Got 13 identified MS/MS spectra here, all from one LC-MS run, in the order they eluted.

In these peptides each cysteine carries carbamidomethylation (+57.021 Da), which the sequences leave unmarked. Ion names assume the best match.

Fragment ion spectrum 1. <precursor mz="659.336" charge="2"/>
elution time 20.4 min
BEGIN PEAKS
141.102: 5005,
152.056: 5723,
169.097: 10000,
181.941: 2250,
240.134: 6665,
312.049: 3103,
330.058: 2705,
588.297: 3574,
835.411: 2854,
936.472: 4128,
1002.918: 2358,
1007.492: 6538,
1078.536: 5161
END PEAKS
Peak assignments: 169.097 -> AP internal, 240.134 -> b3, 1007.492 -> y11, 1078.536 -> y12, 141.102 -> AP-CO internal, 936.472 -> y10, 588.297 -> y13++, 835.411 -> y9
Assignment: AAPAATTTTAAAGDK
P(correct): 90%

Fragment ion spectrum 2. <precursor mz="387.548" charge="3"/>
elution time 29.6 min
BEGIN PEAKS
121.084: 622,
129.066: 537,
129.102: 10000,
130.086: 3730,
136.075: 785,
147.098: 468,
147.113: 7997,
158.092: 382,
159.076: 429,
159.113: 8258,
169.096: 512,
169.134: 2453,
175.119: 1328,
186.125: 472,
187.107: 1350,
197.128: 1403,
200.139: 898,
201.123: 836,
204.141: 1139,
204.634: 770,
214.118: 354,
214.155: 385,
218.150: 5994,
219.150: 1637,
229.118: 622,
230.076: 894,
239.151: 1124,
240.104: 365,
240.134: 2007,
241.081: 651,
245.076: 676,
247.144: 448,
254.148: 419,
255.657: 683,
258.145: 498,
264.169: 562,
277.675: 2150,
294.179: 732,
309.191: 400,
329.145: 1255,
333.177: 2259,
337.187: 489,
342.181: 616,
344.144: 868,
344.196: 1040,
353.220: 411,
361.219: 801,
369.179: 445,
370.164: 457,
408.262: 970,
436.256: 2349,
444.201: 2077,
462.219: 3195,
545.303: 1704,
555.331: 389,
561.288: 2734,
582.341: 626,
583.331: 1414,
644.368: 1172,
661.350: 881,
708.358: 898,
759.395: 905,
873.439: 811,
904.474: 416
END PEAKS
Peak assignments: 129.102 -> y1-H2O, 147.113 -> y1, 218.150 -> y2, 130.086 -> y1-NH3, 462.219 -> y4, 561.288 -> y5, 169.134 -> PV-CO internal, 436.256 -> b4-NH3, 333.177 -> y3, 240.134 -> b2-NH3, 219.150 -> VF-CO internal, 197.128 -> PV internal, 239.151 -> b2-H2O, 344.196 -> PVF internal, 200.139 -> y2-H2O, 708.358 -> y6, 344.144 -> VED internal, 201.123 -> y2-NH3, 245.076 -> ED internal, 582.341 -> b5-H2O, 229.118 -> VE internal, 169.096 -> b3-NH3++, 337.187 -> b3-NH3, 247.144 -> VF internal, 904.474 -> y8
Assignment: QKPVFVEDAK
P(correct): 99%

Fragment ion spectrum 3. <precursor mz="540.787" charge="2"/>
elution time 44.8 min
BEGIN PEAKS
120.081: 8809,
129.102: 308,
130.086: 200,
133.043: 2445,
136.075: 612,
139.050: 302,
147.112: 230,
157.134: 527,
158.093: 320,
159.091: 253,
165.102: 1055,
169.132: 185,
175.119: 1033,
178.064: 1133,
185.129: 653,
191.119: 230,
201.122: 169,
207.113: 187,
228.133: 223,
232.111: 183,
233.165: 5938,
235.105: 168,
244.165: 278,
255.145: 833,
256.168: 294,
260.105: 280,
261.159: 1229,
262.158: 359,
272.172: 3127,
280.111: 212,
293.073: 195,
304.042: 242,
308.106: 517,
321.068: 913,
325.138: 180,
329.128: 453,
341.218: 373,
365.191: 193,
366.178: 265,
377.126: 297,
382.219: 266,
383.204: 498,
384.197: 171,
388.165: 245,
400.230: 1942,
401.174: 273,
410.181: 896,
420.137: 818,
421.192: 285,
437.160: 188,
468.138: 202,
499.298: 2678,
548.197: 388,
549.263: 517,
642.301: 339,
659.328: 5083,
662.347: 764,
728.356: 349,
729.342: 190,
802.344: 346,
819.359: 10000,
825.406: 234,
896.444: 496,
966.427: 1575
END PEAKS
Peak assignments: 175.119 -> y1, 662.347 -> y6, 185.129 -> b2, 136.075 -> immonium Y, 157.134 -> a2, 549.263 -> y5, 896.444 -> y8, 158.093 -> y1-NH3, 256.168 -> b3, 825.406 -> y7
Assignment: LAAYLTGESR
P(correct): 90%
Apparently also in the isolation window: LFCCVQPR, charge 2, m/z 540.26; its peaks: 261.159 -> b2, 272.172 -> y2, 400.230 -> y3, 421.192 -> b3, 499.298 -> y4, 659.328 -> y5, 819.359 -> y6, 966.427 -> y7

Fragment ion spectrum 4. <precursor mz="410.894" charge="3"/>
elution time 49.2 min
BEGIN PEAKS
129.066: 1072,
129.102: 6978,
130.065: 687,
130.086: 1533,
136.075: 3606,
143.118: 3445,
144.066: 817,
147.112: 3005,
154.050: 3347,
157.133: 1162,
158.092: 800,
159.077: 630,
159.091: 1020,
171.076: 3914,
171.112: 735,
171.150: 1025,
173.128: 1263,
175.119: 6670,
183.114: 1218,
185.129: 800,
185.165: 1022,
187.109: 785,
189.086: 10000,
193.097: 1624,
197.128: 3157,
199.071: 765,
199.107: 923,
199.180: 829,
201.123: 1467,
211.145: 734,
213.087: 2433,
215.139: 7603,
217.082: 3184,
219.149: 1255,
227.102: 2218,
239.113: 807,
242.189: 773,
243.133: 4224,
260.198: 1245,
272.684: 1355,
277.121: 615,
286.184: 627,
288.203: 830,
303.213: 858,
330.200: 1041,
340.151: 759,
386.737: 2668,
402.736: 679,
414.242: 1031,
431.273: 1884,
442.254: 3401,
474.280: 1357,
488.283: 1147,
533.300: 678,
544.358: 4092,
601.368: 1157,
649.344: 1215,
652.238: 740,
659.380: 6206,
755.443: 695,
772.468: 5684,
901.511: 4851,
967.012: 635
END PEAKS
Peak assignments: 189.086 -> a2, 215.139 -> EI-CO internal, 175.119 -> y1, 659.380 -> y5, 772.468 -> y6, 901.511 -> y7, 243.133 -> EI internal, 544.358 -> y4, 442.254 -> y7-H2O++, 217.082 -> b2, 386.737 -> y6++, 431.273 -> y3, 272.684 -> y4++, 330.200 -> y5++, 414.242 -> y3-NH3, 303.213 -> y2, 158.092 -> y1-NH3, 199.071 -> b2-H2O, 755.443 -> y6-NH3, 286.184 -> y2-NH3
Assignment: SEIELDLQKR
P(correct): 99%

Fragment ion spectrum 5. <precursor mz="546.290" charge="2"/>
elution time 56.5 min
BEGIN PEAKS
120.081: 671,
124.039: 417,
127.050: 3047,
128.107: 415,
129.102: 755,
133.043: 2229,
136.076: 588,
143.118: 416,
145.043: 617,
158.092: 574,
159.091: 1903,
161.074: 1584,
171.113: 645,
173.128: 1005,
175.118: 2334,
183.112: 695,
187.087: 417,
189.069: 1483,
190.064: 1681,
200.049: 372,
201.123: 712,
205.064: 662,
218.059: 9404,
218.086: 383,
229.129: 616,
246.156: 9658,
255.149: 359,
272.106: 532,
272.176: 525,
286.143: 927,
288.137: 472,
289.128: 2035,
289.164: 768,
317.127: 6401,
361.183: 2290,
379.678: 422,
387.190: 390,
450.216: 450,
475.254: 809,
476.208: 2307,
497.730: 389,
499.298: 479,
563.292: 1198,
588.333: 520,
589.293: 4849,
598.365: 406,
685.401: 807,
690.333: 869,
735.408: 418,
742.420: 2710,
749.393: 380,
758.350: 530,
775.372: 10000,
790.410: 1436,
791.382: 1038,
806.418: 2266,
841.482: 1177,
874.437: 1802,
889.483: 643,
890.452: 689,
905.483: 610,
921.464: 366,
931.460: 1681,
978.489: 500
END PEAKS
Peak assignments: 286.143 -> b3, 475.254 -> y4, 129.102 -> y1-H2O, 120.081 -> immonium F, 171.113 -> b2, 588.333 -> y5, 978.489 -> y9, 735.408 -> y6, 143.118 -> a2, 387.190 -> y3-NH3, 921.464 -> y8
Assignment: LGDAFLAQEK
P(correct): 90%
Apparently also in the isolation window: CGVWLDDAR, charge 2, m/z 546.25; its peaks: 175.118 -> y1, 218.059 -> b2, 246.156 -> y2, 317.127 -> b3, 361.183 -> y3, 476.208 -> y4, 589.293 -> y5, 775.372 -> y6, 874.437 -> y7, 931.460 -> y8

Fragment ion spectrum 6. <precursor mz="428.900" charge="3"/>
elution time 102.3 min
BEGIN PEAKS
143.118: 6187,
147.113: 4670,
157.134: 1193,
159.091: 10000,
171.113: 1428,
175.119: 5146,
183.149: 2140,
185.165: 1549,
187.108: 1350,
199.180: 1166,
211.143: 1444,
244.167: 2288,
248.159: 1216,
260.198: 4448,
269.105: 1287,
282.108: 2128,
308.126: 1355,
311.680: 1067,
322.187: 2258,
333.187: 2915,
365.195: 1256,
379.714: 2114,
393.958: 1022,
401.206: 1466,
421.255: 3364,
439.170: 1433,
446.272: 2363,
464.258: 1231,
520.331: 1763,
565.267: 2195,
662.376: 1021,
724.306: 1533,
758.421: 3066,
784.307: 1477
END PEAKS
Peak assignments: 159.091 -> immonium W, 143.118 -> a2, 175.119 -> y1, 421.255 -> y3, 322.187 -> y2, 520.331 -> y4, 171.113 -> b2, 365.195 -> b4, 464.258 -> b5
Assignment: LGHGVWDVVFR
P(correct): 99%

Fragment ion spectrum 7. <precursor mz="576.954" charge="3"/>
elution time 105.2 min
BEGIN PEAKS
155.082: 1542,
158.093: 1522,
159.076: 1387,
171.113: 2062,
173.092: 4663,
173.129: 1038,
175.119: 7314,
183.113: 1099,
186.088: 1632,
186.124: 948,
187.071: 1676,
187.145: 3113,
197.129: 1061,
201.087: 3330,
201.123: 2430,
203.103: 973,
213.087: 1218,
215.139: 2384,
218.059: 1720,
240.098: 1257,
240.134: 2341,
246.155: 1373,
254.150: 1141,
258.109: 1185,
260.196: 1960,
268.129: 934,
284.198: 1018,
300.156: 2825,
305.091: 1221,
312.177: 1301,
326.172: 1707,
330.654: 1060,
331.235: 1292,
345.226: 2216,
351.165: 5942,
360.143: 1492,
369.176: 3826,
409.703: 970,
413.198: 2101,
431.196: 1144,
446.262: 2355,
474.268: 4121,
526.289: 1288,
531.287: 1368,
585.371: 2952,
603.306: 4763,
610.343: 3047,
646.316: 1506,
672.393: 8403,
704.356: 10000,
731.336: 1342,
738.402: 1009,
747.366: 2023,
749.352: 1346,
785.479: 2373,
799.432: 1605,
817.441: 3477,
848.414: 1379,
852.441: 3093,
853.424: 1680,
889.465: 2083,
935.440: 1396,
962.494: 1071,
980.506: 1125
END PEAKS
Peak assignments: 704.356 -> y6, 175.119 -> y1, 603.306 -> y5, 173.092 -> b2, 474.268 -> y4, 817.441 -> y7, 300.156 -> EVA internal, 345.226 -> y3, 799.432 -> y7-H2O, 155.082 -> b2-H2O, 158.093 -> y1-NH3, 246.155 -> y2, 749.352 -> b7, 731.336 -> b7-H2O, 980.506 -> y8, 962.494 -> y8-H2O
Assignment: TAEQFTAYLTEEVAR
P(correct): 99%

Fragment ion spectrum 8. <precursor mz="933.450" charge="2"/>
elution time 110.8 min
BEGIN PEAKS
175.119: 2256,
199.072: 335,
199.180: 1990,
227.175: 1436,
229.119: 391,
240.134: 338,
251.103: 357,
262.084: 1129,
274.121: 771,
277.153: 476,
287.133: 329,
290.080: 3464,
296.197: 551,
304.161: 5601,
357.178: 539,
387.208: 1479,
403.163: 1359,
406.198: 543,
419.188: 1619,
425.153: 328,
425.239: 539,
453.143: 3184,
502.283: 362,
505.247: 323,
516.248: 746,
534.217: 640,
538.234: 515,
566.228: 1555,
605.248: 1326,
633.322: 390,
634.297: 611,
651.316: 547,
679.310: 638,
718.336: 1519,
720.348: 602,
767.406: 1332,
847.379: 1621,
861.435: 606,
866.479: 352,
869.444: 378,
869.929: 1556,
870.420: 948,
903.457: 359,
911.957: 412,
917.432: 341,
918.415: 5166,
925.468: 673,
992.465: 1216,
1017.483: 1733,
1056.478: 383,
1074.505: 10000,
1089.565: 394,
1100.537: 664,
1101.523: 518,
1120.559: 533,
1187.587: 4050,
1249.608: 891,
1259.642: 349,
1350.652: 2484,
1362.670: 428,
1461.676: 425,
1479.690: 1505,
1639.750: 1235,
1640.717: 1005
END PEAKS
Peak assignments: 1074.505 -> y10, 304.161 -> y2, 918.415 -> y8, 1187.587 -> y11, 290.080 -> CE internal, 453.143 -> CEY internal, 1350.652 -> y12, 175.119 -> y1, 199.180 -> a2, 1017.483 -> y9, 847.379 -> y7, 419.188 -> y3, 566.228 -> LCEY internal, 718.336 -> y6, 1479.690 -> y13, 387.208 -> b3, 227.175 -> b2, 403.163 -> LCE internal, 605.248 -> y5, 262.084 -> CE-CO internal, 274.121 -> LC internal, 516.248 -> b4, 534.217 -> y4, 679.310 -> b5, 651.316 -> a5, 406.198 -> EYL internal, 357.178 -> GVAE internal, 277.153 -> YL internal, 1461.676 -> y13-H2O, 287.133 -> y2-NH3
Assignment: ILCEYLGVAELADDER
P(correct): 99%

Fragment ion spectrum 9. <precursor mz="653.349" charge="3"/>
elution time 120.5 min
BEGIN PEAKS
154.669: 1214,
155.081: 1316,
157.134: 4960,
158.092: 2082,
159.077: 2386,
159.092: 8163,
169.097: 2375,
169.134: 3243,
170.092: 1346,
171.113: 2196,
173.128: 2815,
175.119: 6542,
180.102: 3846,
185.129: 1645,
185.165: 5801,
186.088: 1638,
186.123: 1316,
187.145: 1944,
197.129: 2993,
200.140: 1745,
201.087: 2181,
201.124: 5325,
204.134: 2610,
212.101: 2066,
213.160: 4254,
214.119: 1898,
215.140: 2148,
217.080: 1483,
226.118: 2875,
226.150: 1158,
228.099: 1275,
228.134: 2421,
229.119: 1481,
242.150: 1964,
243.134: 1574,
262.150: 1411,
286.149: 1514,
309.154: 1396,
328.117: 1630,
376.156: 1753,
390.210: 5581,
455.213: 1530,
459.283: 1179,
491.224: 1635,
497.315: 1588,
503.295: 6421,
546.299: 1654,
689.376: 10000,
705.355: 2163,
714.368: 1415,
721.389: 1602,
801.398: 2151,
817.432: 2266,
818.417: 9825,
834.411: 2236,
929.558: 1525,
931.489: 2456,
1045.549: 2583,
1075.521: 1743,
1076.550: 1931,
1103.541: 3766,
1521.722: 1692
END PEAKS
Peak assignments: 689.376 -> y5, 818.417 -> y6, 159.092 -> immonium W, 175.119 -> y1, 503.295 -> y4, 185.165 -> a2, 390.210 -> y3, 201.124 -> DI-CO internal, 213.160 -> b2, 1103.541 -> y9, 931.489 -> y7, 228.134 -> AVG internal, 159.077 -> AS internal, 171.113 -> AV internal, 801.398 -> y6-NH3, 215.140 -> IE-CO internal, 158.092 -> y1-NH3, 242.150 -> IQ internal, 214.119 -> VN internal, 186.088 -> NA internal, 497.315 -> b5, 243.134 -> IE internal, 229.119 -> DI internal, 262.150 -> y2, 186.123 -> VN-CO internal
Assignment: LVVNASTAVGDIEWIQSR
P(correct): 99%

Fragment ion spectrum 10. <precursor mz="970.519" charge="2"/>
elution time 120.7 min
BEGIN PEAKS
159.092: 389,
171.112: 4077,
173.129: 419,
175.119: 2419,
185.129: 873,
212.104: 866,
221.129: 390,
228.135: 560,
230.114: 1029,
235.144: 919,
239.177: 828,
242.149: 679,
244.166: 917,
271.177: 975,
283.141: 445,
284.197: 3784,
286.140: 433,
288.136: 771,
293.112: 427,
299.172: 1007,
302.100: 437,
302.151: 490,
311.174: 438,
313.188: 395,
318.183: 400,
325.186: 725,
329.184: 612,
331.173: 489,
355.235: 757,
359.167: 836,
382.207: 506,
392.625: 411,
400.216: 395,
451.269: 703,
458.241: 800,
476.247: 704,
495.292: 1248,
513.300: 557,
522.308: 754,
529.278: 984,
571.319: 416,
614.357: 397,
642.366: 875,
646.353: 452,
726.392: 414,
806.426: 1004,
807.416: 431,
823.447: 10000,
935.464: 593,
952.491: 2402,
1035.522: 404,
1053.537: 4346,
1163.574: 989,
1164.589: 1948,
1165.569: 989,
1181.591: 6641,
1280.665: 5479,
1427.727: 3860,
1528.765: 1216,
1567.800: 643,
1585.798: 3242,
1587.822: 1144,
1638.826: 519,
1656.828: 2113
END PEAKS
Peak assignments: 823.447 -> y7, 1181.591 -> y10, 1280.665 -> y11, 1053.537 -> y9, 171.112 -> b2, 1427.727 -> y12, 284.197 -> b3, 1585.798 -> y14, 175.119 -> y1, 952.491 -> y8, 1656.828 -> y15, 495.292 -> b6-H2O, 1528.765 -> y13, 230.114 -> QT internal, 806.426 -> y7-NH3, 1163.574 -> y10-H2O, 271.177 -> y2-NH3, 642.366 -> b7-H2O, 185.129 -> IA internal, 212.104 -> QT-H2O internal, 355.235 -> b4, 522.308 -> y4, 476.247 -> TFVQ internal, 451.269 -> y3, 242.149 -> IAG internal, 1567.800 -> y14-H2O, 329.184 -> VQT internal, 935.464 -> y8-NH3, 228.135 -> VQ internal, 513.300 -> b6, 1638.826 -> y15-H2O, 302.151 -> PGF internal, 726.392 -> y6, 1035.522 -> y9-H2O
Assignment: AVIAGTFVQTEPGFAYLR
P(correct): 99%

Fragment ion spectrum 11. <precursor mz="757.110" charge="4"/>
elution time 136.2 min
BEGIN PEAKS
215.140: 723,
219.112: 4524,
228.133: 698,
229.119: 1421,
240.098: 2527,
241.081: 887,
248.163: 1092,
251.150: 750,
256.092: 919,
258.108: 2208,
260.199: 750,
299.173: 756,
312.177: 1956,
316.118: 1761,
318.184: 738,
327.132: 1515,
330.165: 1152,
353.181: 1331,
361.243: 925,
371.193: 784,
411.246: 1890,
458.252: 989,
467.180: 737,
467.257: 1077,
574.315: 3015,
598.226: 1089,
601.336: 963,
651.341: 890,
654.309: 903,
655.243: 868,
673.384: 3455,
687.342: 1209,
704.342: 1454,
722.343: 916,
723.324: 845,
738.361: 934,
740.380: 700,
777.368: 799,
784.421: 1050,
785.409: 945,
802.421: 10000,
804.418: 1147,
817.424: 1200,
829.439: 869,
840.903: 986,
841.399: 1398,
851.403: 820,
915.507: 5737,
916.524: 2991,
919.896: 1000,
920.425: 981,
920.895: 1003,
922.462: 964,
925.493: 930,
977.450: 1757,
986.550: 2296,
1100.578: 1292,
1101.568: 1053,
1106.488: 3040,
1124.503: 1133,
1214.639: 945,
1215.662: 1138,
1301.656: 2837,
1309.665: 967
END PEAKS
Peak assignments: 802.421 -> y6, 915.507 -> y7, 673.384 -> y5, 1106.488 -> b9-H2O, 574.315 -> y4, 1301.656 -> y11, 240.098 -> b2-H2O, 986.550 -> y8, 258.108 -> b2, 312.177 -> y2, 411.246 -> y3, 977.450 -> b8-H2O, 704.342 -> b6-H2O, 229.119 -> EV internal, 353.181 -> b3-H2O, 1100.578 -> y9, 817.424 -> b7-H2O, 1124.503 -> b9, 784.421 -> y6-H2O, 458.252 -> y7++, 785.409 -> y6-NH3, 1214.639 -> y10, 722.343 -> b6, 651.341 -> y11++, 241.081 -> b2-NH3, 371.193 -> b3, 299.173 -> NAI internal, 251.150 -> HL internal
Assignment: EQLVDHLCEWGEEVSNNAIEVYVHR
P(correct): 99%

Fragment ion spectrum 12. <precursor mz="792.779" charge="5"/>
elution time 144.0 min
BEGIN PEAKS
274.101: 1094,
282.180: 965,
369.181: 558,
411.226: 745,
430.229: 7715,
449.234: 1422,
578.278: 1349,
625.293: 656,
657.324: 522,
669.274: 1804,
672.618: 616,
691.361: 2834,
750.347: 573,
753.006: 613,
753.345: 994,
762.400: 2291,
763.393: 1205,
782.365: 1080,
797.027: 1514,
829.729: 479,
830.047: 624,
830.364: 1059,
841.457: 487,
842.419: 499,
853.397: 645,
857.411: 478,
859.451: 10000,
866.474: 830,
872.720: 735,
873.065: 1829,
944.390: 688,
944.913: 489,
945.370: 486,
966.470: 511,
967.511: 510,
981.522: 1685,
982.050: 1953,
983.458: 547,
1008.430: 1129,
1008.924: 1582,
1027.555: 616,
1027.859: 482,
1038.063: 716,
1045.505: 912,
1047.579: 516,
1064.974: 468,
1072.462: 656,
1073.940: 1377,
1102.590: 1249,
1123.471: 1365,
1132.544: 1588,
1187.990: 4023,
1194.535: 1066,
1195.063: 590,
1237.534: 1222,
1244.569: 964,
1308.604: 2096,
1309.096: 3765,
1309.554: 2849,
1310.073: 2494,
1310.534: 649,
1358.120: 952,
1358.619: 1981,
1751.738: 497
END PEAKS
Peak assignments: 859.451 -> y8, 430.229 -> y8++, 1309.096 -> b22++ isotope, 691.361 -> y6, 762.400 -> y7, 1308.604 -> b22++, 1358.619 -> b23++ isotope, 1132.544 -> y11, 449.234 -> y4, 578.278 -> y5, 274.101 -> SGE internal, 1194.535 -> b20++, 753.345 -> b19+++ isotope, 282.180 -> PAL internal, 1358.120 -> b23++, 1045.505 -> y10, 866.474 -> b8, 411.226 -> EPAL internal, 872.720 -> b22+++, 753.006 -> b19+++, 750.347 -> b13++, 657.324 -> b12++, 842.419 -> y8-NH3, 841.457 -> y8-H2O, 1064.974 -> b18++
Assignment: LKPGGYIHCATDWEEYAHQMVEVLSGEPALENTSK
P(correct): 90%

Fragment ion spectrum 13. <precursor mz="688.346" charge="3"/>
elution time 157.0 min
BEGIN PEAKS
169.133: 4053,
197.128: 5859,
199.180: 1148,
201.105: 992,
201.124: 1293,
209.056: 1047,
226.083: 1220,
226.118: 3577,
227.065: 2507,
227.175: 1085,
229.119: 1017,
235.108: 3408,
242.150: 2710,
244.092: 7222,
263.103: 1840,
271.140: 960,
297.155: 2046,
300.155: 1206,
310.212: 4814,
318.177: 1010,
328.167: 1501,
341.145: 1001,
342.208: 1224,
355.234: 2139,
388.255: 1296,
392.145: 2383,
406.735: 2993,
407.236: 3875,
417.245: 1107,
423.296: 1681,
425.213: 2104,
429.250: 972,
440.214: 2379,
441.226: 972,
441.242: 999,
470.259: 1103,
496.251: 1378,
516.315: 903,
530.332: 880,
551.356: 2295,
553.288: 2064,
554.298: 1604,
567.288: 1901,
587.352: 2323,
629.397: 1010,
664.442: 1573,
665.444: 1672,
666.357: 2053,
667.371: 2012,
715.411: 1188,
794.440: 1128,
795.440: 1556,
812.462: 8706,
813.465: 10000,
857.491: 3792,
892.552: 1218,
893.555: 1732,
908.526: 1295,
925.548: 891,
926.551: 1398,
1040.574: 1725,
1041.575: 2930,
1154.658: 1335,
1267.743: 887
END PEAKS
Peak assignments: 857.491 -> y8, 235.108 -> a2, 392.145 -> b3, 263.103 -> b2, 417.245 -> y4, 629.397 -> y6, 318.177 -> y3, 429.250 -> y8++, 530.332 -> y5
Assignment: DFEMVGEIADVPMVLVGNK
P(correct): 90%
Apparently also in the isolation window: DQPVILQLLDLPQAQAAVK, charge 3, m/z 687.40; its peaks: 244.092 -> b2, 341.145 -> b3, 388.255 -> y4, 440.214 -> b4, 516.315 -> y5, 587.352 -> y6, 715.411 -> y7, 794.440 -> b7, 812.462 -> y8, 925.548 -> y9, 1040.574 -> y10

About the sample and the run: Sample source (organism): Cupriavidus metallidurans CH34. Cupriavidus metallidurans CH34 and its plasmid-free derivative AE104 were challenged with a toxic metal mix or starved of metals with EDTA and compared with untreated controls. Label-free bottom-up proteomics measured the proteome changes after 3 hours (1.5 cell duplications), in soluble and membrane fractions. Sample details: medium: Tris-buffered mineral salt medium with sodium gluconate. The digestion used trypsin. The spectra come from Orbitrap Exploris 480, and fragmentation was by HCD.